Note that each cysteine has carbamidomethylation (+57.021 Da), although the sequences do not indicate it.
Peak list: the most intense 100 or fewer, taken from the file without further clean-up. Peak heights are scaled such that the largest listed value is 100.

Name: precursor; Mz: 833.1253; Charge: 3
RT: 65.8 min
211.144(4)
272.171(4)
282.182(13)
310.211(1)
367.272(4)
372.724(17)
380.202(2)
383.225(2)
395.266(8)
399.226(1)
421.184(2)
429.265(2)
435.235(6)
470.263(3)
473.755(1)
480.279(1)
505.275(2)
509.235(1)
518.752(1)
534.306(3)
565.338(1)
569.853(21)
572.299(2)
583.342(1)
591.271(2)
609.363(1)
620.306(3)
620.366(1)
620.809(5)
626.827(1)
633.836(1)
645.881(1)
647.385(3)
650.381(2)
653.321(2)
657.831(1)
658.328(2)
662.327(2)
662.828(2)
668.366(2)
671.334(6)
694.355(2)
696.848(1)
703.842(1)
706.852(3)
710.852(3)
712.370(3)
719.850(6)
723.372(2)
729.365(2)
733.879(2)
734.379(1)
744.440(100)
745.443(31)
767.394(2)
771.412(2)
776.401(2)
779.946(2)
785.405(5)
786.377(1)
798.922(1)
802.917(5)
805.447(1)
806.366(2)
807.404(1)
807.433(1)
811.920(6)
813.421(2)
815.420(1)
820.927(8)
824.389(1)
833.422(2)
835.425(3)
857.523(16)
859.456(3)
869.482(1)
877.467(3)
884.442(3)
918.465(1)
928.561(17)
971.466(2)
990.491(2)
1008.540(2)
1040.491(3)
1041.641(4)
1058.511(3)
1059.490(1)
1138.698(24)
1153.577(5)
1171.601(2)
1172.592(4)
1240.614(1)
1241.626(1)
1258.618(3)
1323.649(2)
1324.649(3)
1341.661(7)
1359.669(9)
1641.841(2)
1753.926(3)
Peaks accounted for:
- 272.171: y2
- 435.235: y3
- 534.306: y4
- 647.385: y5
- 744.440: y6
- 372.724: y6(2+)
- 857.523: y7
- 429.265: y7(2+)
- 928.561: y8
- 1041.641: y9
- 1138.698: y10
- 569.853: y10(2+)
- 421.184: b3
- 884.442: b7
- 971.466: b8
- 1058.511: b9
- 1258.618: b11
- 1359.669: b12
- 785.405: b14(2+)
- 820.927: b15(2+)
- 1753.926: b16
- 877.467: b16(2+)
- 1040.491: b9-18
- 1153.577: b10-18
- 1240.614: b11-18
- 620.809: b11-18(2+)
- 1341.661: b12-18
- 671.334: b12-18(2+)
- 776.401: b14-18(2+)
- 811.920: b15-18(2+)
- 211.144: int(PL)
- 282.182: int(PLA)
- 310.211: int(PLV)
- 395.266: int(PLAI)
- 399.226: int(LSTP)
- 745.443: y6 13C
- 1241.626: b11-18 13C
Interpretation: SFWINHVSSLSTPLAIPLVYPR (0.95)
Modified residues: none; Formula: C119H181N29O30; Theoretical neutral mass: 2496.3529 Da; Error: +0.5 ppm; Matched intensity: 74%; Cleavages seen: 14 of 21; Measured neutral mass: 2496.354 Da

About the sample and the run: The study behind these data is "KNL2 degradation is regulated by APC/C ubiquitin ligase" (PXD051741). Biological source: Arabidopsis thaliana. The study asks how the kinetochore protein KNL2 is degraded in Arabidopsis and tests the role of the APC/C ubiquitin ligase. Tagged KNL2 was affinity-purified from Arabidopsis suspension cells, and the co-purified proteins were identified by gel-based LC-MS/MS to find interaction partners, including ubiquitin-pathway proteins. Sample details: extract: IgG bead affinity purification, in-gel tryptic digest. Digestion: trypsin. The measurements were made on maXis.